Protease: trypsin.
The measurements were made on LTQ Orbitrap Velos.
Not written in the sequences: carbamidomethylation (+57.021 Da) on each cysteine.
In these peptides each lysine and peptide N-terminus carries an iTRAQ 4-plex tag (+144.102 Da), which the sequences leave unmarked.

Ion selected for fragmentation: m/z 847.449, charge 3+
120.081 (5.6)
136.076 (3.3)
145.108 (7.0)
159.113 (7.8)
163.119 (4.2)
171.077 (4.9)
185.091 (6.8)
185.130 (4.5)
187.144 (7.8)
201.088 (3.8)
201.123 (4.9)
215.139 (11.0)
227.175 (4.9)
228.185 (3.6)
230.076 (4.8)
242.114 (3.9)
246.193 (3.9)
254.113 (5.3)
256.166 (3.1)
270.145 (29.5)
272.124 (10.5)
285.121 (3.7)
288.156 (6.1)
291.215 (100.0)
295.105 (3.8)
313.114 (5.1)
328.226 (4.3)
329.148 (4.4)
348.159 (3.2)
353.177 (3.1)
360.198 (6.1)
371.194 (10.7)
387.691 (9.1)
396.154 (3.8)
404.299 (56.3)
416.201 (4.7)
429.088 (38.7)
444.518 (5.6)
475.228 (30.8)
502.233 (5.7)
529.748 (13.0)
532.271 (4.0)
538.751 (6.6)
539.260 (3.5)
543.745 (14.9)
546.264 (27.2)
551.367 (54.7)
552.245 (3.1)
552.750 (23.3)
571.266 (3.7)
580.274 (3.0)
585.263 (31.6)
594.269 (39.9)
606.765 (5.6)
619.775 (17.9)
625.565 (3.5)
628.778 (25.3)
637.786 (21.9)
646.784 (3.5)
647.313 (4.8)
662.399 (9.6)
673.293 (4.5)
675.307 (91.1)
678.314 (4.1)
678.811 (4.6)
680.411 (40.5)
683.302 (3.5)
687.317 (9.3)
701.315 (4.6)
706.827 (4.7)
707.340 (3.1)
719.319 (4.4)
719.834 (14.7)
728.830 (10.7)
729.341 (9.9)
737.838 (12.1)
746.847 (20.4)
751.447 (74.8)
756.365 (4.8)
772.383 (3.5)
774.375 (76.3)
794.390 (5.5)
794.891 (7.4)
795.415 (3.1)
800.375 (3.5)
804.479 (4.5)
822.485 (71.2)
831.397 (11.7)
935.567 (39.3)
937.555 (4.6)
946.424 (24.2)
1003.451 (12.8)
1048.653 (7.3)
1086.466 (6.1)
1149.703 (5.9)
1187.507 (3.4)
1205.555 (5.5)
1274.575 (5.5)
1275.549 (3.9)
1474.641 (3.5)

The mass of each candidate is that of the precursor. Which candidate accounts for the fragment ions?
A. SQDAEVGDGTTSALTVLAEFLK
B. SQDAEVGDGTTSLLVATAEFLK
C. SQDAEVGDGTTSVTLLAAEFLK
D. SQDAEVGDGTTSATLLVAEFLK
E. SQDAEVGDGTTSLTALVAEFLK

Final answer: C, SQDAEVGDGTTSVTLLAAEFLK.

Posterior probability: 0.99
Fragment ions: immonium F (120.081), tag ion (145.108), int. LA (185.130), int. TL-CO (187.144), int. AE (201.088), int. VT (201.123), int. TL (215.139), int. LL (227.175), int. GDG (230.076), int. LAA (256.166), int. TSV-H2O (270.145), int. VGD (272.124), int. TSV (288.156), y1+ (291.215), int. TLL (328.226), int. VGDG (329.148), int. AEF (348.159), b2+ (360.198), y2+ (404.299), b3+ (475.228), b4+ (546.264), y3+ (551.367), a5+ (647.313), y4-H2O+ (662.399), b5+ (675.307), y4+ (680.411), y5+ (751.447), b6-H2O+ (756.365), b6+ (774.375), y6-H2O+ (804.479), y6+ (822.485), b7+ (831.397), y7+ (935.567), b8+ (946.424), b9+ (1003.451), y8+ (1048.653), y9+ (1149.703), b12-NH3+ (1275.549)